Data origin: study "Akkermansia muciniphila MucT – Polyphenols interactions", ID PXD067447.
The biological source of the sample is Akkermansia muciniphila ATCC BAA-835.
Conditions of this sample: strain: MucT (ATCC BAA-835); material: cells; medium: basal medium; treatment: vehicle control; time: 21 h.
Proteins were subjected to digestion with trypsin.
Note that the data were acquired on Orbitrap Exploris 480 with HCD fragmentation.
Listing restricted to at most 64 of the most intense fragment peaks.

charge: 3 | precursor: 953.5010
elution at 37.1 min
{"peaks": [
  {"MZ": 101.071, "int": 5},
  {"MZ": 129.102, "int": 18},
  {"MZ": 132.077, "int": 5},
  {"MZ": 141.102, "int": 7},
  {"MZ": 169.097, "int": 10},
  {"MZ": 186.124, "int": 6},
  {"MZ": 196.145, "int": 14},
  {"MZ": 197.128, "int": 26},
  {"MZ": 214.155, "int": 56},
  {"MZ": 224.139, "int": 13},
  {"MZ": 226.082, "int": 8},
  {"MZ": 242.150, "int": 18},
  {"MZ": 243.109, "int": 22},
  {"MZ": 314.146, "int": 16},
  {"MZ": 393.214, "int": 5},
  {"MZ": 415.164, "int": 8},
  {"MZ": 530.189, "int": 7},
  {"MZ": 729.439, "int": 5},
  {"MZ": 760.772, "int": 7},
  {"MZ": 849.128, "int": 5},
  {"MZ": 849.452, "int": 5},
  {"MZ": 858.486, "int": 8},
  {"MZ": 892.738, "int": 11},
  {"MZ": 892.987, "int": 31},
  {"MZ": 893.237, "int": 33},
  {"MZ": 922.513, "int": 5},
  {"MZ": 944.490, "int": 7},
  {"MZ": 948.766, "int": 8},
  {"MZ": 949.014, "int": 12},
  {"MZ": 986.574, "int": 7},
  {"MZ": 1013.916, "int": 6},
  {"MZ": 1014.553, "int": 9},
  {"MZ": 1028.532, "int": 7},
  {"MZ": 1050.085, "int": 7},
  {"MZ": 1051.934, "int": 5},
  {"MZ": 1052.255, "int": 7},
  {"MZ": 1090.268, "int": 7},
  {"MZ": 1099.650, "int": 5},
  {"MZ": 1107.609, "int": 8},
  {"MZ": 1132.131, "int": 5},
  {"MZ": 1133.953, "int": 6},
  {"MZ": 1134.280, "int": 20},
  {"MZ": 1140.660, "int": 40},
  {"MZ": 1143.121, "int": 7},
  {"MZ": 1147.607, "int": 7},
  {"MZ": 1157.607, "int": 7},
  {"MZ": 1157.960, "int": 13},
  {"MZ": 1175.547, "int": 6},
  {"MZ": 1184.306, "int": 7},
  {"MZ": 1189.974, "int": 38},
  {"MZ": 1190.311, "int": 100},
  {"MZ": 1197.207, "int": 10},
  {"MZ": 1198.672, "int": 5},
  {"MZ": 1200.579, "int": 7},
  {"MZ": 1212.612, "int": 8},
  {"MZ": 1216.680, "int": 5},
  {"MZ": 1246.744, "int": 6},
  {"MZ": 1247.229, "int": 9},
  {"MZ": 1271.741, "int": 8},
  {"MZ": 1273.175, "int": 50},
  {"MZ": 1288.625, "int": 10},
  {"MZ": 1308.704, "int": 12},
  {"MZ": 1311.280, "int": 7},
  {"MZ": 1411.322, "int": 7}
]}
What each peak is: 1216.680: y10 | 922.513: y17^2 | 1014.553: y19^2 | 1050.085: y20^2 | 1107.609: y21^2 | 1143.121: y22^2 | 1273.175: y24^2 | 1308.704: y25^2 | 243.109: b2 | 314.146: b3 | 129.102: y1-H2O | 1198.672: y10-H2O | 226.082: b2-NH3 | 1212.612: b24-NH3^2 | 101.071: Imm-Q
Candidate sequences: {"NQAPYADAAILSAAVADYRPVSVPDRK": 0.90}
Mods: none
Elemental formula: C126H200N36O40
Theoretical neutral mass: 2857.4723 Da
Intensity explained: 22%
Protein: Phosphopantothenate--cysteine ligase (Amuc_0471, B2UNT9)
Protein positions: 78-104
Organism: Akkermansia muciniphila
Measured neutral mass: 2857.481 Da
Residues whose order the peaks leave open: N1-Q2, P4-Y5, A9-I10, L11-D17, Y18-K27